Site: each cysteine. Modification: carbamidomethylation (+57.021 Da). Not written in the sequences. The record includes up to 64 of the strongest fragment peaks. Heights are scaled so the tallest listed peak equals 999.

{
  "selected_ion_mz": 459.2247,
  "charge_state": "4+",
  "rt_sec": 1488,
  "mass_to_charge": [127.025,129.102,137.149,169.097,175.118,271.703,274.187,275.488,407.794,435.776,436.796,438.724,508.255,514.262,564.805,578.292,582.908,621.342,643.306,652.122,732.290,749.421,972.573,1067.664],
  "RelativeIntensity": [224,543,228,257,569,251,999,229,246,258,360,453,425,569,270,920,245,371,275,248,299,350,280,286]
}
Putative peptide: DRLEEVREQM[+15.9949]EEVR (90%)
Share of listed intensity explained: 36% | Cleavages seen: 5 of 13 | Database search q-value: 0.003 | Neutral mass: 1832.870 Da | Order not shown by the fragments: D1-E4, V6-Q9, M10-E12
Ions assigned:
274.19	y2
578.29	b9++
514.26	b4
175.12	y1
643.31	b5

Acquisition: The sample was obtained from Rattus norvegicus. Recorded for this sample: treatment: vehicle (DMSO); dose: 0 µM (1% DMSO); time: 24 h. Protease used: trypsin. Acquisition instrument: Q Exactive.